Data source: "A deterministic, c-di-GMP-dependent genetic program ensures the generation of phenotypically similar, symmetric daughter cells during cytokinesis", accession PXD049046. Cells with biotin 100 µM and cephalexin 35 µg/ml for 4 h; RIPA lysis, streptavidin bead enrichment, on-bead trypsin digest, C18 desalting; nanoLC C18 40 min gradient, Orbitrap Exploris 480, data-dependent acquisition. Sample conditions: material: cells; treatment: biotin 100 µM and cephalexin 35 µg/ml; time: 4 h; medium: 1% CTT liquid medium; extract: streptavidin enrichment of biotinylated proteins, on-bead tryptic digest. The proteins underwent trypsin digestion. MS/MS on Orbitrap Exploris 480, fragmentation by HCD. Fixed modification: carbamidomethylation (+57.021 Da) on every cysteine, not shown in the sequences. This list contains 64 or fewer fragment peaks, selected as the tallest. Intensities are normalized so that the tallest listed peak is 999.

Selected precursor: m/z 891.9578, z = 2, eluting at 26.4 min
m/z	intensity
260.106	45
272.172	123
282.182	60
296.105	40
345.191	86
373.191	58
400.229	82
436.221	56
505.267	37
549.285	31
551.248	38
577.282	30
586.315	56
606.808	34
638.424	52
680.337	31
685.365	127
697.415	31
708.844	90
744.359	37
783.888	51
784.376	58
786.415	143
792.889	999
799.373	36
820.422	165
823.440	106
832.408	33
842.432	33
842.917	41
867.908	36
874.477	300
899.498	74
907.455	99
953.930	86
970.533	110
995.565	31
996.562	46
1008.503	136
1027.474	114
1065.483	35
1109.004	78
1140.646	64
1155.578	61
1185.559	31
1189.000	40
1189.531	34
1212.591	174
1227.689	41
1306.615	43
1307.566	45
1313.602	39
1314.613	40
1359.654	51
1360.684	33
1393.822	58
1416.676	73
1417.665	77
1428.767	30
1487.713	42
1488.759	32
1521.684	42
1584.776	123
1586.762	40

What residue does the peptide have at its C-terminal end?
The residue is arginine (R).

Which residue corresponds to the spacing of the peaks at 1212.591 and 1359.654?
With a residue mass of 147.068, phenylalanine (F) matches the gap of 147.063.

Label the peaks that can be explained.
y2 +PR (272.17), y3 +Q (400.23), y4 +W (586.32), y6 +PH (820.42), y7 +S (907.46), y8 +T (1008.50), y9 +F (1155.58), y10 +G (1212.59), y10(2+) (606.81), y11 +F (1359.65), y11(2+) (680.34), y12 +G (1416.68), y12(2+) (708.84), y13 +A (1487.71), y13(2+) (744.36), y14 +P (1584.78), y14(2+) (792.89), y15(2+) +V (842.43), y14-H2O(2+) (783.89), y14-NH3(2+) (784.38), int(PAGFGF) (577.28)

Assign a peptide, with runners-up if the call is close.
VVPAGFGFTSPHWQPR (0.99)

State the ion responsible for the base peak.
m/z 792.889 = y14(2+); the last 14 residues (PAGFGFTSPHWQPR), charge 2+.

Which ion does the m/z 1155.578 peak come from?
Identity of m/z 1155.578: y9 - the last 9 residues (FTSPHWQPR), charge 1+.